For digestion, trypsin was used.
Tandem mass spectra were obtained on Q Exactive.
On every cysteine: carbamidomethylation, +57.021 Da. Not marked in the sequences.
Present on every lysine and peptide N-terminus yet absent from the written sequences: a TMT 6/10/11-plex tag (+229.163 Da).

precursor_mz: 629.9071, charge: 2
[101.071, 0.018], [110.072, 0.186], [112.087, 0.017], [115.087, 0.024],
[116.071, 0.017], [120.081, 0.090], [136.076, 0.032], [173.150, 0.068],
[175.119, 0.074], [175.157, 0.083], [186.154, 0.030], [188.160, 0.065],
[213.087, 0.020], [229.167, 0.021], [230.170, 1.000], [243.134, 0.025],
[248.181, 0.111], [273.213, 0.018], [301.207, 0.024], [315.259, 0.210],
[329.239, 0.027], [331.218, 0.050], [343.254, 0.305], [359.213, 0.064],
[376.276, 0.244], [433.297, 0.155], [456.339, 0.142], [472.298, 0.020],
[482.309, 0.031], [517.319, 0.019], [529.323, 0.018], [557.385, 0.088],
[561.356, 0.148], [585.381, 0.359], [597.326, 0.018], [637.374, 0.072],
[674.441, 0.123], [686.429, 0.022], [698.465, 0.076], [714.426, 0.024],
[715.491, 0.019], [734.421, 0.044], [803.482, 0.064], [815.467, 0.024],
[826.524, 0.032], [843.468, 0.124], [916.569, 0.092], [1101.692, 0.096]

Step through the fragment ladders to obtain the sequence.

The precursor is at m/z 629.9071, its charge is 2+, and its neutral mass is 1257.800 Da.

y series, C-terminal end first, starting from the mass of water plus a proton (19.018):
y1 376.276: +357.258 = K(+229.16)
y2 433.297: +57.021 = G
y3 561.356: +128.059 = Q
y4 674.441: +113.085 = L/I
y5 803.482: +129.041 = E
y6 916.569: +113.087 = L/I
Delta mass, final y ion to intact peptide (MH+): 342.24 = L/I with the terminal +229.16

b series, read from the N-terminus, beginning at a proton (1.007):
b1 343.254: +342.247 = L/I with the terminal +229.16
b2 456.339: +113.085 = L/I
b3 585.381: +129.042 = E
b4 698.465: +113.084 = L/I
b5 826.524: +128.059 = Q
Last b ion to whole peptide (MH+, less water): 414.27 = a gap (could be G + K(+229.16), in either order)

The matching peptide is LLEIQGK; 1257.806 Da is its calculated mass. The ladders do not distinguish L from I.

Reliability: 0.99
Assigned peaks: 376.276 -> y1; 433.297 -> y2; 561.356 -> y3; 674.441 -> y4; 803.482 -> y5; 916.569 -> y6; 343.254 -> b1; 456.339 -> b2; 585.381 -> b3; 698.465 -> b4; 826.524 -> b5; 315.259 -> a1; 557.385 -> a3; 243.134 -> LE internal; 101.071 -> imm. Q; 230.170 -> cleaved tag